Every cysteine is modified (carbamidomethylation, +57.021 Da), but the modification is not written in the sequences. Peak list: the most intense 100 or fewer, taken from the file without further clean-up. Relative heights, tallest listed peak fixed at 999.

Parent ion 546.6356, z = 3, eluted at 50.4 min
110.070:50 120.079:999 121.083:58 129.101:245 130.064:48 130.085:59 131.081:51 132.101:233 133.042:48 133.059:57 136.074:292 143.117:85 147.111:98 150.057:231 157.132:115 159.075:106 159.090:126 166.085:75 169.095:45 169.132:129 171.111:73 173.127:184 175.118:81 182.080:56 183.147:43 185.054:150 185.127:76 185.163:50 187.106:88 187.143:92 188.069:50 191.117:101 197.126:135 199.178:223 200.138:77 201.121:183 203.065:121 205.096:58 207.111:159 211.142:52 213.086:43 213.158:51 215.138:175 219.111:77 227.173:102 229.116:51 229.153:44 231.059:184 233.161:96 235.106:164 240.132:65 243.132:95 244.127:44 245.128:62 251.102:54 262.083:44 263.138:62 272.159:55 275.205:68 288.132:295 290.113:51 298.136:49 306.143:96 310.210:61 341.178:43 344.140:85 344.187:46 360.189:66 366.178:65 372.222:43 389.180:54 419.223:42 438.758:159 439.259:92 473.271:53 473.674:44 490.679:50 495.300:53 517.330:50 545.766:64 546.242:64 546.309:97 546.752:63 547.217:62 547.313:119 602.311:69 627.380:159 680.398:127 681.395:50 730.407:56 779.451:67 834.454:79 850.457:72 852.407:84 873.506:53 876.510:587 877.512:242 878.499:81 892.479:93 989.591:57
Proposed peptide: DDIASFLPVYLEKK
Posterior probability: 0.90
Alternative assignments: nothing close
PTMs: none | Molecular formula: C77H120N16O23 | Calculated mass: 1636.8712 Da | Bond coverage: 8 of 13 | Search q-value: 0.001
Annotated peaks: {"120.079": "imm(F)", "876.510": "y7+", "288.132": "internal ASF-H2O", "136.074": "imm(Y)", "129.101": "y1-H2O+", "877.512": "y7+ isotope", "231.059": "b2+", "438.758": "y7++", "203.065": "a2+", "147.111": "y1+", "306.143": "internal ASF", "439.259": "y7++ isotope", "344.140": "b3+", "602.311": "internal PVYLE", "275.205": "y2+", "779.451": "y6+", "360.189": "internal PVY", "310.210": "internal LPV", "130.085": "y1-NH3+", "121.083": "imm(F) isotope", "989.591": "y8+", "730.407": "internal PVYLEK", "272.159": "internal IAS", "473.271": "internal LPVY", "495.300": "y8++", "517.330": "y4+", "419.223": "internal IASF"}

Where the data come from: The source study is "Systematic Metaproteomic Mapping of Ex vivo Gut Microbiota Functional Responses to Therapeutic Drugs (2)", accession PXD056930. Sample conditions: organism: human gut metagenome; material: feces (ex vivo cultured gut microbiota). Digestion was done with trypsin. Measured on Orbitrap Exploris 480 (HCD).